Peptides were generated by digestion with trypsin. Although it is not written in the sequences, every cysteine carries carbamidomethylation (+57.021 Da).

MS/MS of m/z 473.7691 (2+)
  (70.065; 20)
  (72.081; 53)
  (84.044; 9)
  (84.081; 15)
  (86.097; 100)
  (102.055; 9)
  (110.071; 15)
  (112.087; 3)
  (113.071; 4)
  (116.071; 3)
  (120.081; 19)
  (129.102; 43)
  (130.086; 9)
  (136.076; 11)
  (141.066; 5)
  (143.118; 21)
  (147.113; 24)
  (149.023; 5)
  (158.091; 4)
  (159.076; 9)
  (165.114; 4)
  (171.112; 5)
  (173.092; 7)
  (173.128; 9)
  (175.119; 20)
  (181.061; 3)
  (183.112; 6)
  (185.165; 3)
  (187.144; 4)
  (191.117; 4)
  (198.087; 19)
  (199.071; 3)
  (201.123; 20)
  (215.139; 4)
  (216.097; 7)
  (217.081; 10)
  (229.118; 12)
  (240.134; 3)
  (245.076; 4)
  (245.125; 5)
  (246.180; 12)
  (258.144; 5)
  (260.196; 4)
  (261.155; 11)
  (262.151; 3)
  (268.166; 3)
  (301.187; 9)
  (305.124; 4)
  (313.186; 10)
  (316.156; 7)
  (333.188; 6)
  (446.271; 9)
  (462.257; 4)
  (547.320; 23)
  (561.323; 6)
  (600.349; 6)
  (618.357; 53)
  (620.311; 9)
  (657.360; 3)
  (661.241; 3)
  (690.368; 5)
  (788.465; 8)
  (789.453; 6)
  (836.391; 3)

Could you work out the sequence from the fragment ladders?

With a charge of 2+, the precursor at m/z 473.7691 amounts to 945.524 Da as a neutral molecule.

The y ions, taken from the C-terminus, build up from water plus a proton (19.018):
y1 175.119: +156.101 = R
y2 262.151: +87.032 = S
y3 333.188: +71.037 = A
y4 446.271: +113.083 = L/I
y5 547.320: +101.049 = T
y6 618.357: +71.037 = A
y8 788.465: +170.108 = perhaps A + V, or G + L/I (order unknown)
Going from the last y ion to the whole peptide (MH+): 158.07 = perhaps A + S, or G + T (order unknown)

From a start of one proton (1.007), the b ions read from the N-terminal end:
b2 159.076: +158.069 = perhaps A + S, or G + T (order unknown)
b3 216.097: +57.021 = G

Joining the ladders at b 216.097 and y 618.357: 113.08 = L/I

From these steps alone: <gap 158.069>GLATLASR. L is written for L/I.

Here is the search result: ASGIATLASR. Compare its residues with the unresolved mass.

Gap 158.069 -> AS (158.069)
Peptide mass: 945.524 Da (calculated).

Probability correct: 99%
Peak annotations: 86.097: Imm-L/I, 618.357: y6, 547.320: y5, 175.119: y1, 198.087: b3-H2O, 446.271: y4, 159.076: b2, 788.465: y8, 216.097: b3, 333.188: y3, 600.349: y6-H2O, 245.125: y2-NH3, 141.066: b2-H2O, 258.144: int(SGI), 158.091: y1-NH3, 262.151: y2, 240.134: int(SGI-H2O), 112.087: Imm-R-NH3